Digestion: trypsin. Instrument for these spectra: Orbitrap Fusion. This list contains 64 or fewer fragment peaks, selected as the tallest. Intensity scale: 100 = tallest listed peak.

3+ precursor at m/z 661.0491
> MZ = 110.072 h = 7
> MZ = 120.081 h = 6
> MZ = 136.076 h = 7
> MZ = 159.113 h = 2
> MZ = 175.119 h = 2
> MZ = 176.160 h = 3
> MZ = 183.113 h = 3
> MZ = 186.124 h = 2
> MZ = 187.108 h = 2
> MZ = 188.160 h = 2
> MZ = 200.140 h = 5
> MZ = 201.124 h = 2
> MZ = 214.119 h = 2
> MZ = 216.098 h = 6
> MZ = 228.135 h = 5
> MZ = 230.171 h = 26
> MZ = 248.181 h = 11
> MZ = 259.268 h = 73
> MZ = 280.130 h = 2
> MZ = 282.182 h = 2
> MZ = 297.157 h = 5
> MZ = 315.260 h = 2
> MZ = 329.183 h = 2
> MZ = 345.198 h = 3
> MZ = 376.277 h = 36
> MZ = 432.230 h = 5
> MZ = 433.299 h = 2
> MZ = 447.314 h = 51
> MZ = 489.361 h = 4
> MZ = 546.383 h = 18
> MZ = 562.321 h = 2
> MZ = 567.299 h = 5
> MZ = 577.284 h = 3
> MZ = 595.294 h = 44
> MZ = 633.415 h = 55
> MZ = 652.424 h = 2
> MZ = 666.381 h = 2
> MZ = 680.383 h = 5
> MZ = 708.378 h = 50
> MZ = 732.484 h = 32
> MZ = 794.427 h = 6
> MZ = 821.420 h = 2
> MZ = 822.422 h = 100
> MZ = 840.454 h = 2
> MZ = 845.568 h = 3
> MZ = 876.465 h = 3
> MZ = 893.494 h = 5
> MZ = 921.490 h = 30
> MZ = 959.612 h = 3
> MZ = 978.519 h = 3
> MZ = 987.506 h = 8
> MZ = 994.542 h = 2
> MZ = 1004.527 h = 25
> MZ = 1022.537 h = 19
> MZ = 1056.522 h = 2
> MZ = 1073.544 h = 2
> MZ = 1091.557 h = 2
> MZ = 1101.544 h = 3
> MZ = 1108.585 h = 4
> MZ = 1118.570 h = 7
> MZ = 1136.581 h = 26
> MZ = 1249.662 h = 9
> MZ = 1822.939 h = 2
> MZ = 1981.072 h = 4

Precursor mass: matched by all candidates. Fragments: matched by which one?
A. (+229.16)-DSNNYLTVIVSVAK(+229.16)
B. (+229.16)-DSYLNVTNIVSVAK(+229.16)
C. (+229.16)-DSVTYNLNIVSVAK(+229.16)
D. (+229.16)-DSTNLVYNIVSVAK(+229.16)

Answer: B, (+229.16)-DSYLNVTNIVSVAK(+229.16). The b and y ions that match come to 10 for A, 16 for B, 12 for C and 12 for D.

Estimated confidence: 99%
Explained peaks: 136.08: imm(Y), 159.11: internal VS-28, 183.11: internal VT-18, 186.12: internal NV-28, 187.11: internal VS, 200.14: internal LN-28, 201.12: internal VT, 214.12: internal NV, 216.10: internal TN, 228.14: internal LN, 230.17: whole tag, 329.18: internal TNI, 345.20: b1, 376.28: y1, 432.23: b2, 447.31: y2, 546.38: y3, 567.30: a3, 577.28: b3-18, 595.29: b3, 633.42: y4, 680.38: a4, 708.38: b4, 732.48: y5, 794.43: a5, 822.42: b5, 845.57: y6, 893.49: a6, 921.49: b6, 959.61: y7, 994.54: a7, 1004.53: b7-18, 1022.54: b7, 1108.59: a8, 1118.57: b8-18, 1136.58: b8, 1249.66: b9